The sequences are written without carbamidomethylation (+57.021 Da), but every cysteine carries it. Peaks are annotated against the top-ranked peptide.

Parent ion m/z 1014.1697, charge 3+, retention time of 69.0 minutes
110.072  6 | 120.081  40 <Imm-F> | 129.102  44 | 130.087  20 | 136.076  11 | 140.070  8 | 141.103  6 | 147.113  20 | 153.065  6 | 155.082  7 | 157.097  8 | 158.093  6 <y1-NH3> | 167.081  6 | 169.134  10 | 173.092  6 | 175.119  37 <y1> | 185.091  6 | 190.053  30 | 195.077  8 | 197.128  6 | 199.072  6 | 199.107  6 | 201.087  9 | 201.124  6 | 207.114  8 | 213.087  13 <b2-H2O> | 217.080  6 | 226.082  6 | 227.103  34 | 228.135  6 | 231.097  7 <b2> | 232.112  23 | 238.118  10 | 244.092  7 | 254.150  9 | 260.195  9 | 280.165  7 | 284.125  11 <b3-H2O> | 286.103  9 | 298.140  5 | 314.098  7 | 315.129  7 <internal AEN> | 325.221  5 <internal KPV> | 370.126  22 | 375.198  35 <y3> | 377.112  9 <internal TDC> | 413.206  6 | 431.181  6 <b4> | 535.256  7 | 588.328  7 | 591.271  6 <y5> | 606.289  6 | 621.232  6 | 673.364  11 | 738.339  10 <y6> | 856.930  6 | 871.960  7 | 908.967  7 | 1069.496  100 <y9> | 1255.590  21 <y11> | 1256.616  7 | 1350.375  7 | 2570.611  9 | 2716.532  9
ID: ETAENSLKKPVTDCVISVPSFFTDAER 90%
Chemical formula: C132H210N34O46S
Calculated monoisotopic mass: 3039.4859 Da
Precursor error: +0.4 ppm
Source protein: Heat shock protein 105 kDa (HSPH1, Q92598)
Taxon: Homo sapiens
Neutral mass: 3039.487 Da
Order not fixed by the main ion series: E1-T2, A3-E4, N5-I16, S17-V18, P19-F21, T23-D24, A25-E26

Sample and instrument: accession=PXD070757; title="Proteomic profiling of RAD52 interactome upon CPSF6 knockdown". Derived from Homo sapiens. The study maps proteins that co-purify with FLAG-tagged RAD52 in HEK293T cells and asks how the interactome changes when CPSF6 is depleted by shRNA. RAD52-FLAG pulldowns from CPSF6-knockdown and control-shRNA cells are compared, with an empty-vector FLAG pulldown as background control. Conditions of this sample: strain: HEK293T; material: cells; genotype: control shRNA; treatment: RAD52-FLAG bait; extract: anti-FLAG immunoprecipitation. The digesting enzyme was trypsin. Setup: Q Exactive, HCD.